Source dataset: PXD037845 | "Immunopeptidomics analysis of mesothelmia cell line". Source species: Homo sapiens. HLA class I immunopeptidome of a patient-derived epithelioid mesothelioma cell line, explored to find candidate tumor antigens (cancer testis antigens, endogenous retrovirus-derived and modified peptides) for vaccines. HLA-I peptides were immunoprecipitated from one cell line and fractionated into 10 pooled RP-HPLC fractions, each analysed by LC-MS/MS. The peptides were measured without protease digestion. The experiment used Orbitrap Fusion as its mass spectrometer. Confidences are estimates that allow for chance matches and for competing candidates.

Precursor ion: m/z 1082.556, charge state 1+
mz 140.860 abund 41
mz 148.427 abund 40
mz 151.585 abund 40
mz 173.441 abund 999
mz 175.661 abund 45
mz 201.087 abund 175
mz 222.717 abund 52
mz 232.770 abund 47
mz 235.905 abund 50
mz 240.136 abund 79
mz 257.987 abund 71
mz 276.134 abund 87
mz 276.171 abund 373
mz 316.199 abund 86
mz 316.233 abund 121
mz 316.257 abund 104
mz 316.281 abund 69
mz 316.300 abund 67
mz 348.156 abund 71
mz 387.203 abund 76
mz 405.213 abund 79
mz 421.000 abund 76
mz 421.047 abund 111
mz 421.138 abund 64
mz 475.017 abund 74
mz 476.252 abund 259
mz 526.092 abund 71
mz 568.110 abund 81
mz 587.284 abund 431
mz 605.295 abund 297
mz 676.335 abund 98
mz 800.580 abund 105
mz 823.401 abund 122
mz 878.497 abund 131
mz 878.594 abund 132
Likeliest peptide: AEFKEAFQL
Conf.: confident
Theoretical neutral mass: 1081.5444 Da
Matched intensity: 33%
Bonds covered: 6 of 8
Organism: Homo sapiens
Observed mass: 1081.549 Da
Peak identities:
mz 140.860 abund 41 [?]
mz 148.427 abund 40 [?]
mz 151.585 abund 40 [?]
mz 173.441 abund 999 [?]
mz 175.661 abund 45 [?]
mz 201.087 abund 175 [b2]
mz 222.717 abund 52 [?]
mz 232.770 abund 47 [?]
mz 235.905 abund 50 [?]
mz 240.136 abund 79 [?]
mz 257.987 abund 71 [?]
mz 276.134 abund 87 [?]
mz 276.171 abund 373 [?]
mz 316.199 abund 86 [?]
mz 316.233 abund 121 [?]
mz 316.257 abund 104 [?]
mz 316.281 abund 69 [?]
mz 316.300 abund 67 [?]
mz 348.156 abund 71 [b3]
mz 387.203 abund 76 [int. EFK-H2O]
mz 405.213 abund 79 [int. EFK]
mz 421.000 abund 76 [?]
mz 421.047 abund 111 [?]
mz 421.138 abund 64 [?]
mz 475.017 abund 74 [?]
mz 476.252 abund 259 [b4]
mz 526.092 abund 71 [?]
mz 568.110 abund 81 [?]
mz 587.284 abund 431 [b5-H2O]
mz 605.295 abund 297 [b5]
mz 676.335 abund 98 [b6]
mz 800.580 abund 105 [?]
mz 823.401 abund 122 [b7]
mz 878.497 abund 131 [?]
mz 878.594 abund 132 [?]